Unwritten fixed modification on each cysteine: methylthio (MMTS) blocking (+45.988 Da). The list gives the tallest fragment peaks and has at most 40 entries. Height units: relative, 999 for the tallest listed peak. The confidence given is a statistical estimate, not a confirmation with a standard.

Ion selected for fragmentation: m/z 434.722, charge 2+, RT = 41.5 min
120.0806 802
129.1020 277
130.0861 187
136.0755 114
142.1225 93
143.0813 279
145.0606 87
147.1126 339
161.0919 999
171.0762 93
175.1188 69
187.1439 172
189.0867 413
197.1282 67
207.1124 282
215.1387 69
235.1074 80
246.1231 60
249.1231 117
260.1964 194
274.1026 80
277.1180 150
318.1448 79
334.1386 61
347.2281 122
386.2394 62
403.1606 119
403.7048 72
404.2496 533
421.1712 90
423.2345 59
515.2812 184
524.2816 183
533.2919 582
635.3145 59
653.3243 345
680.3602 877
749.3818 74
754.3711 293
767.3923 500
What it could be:
1. TSFEGSLK (99%)
Mods: none | Explained intensity: 78% | Bond coverage: 7 of 7 | Neutral mass: 867.429 Da
What each peak is: a2 (161.0919), y6 (680.3602), immonium F (120.0806), y5 (533.2919), y4 (404.2496), y7 (767.3923), b2 (189.0867), y1 (147.1126), int(SF-CO) (207.1124), y1-H2O (129.1020), y2 (260.1964), y1-NH3 (130.0861), y5-H2O (515.2812), int(FE) (277.1180), y3 (347.2281), int(FE-CO) (249.1231), b2-H2O (171.0762), int(SFEG) (421.1712), int(GS) (145.0606), int(EGS) (274.1026), int(SF) (235.1074), b3-H2O (318.1448), y7-H2O (749.3818), y4-H2O (386.2394), int(FEG) (334.1386)

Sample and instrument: Origin (species): Marchantia polymorpha. The sample was digested using trypsin. Tandem mass spectra were obtained on Orbitrap Exploris 480 by means of HCD fragmentation.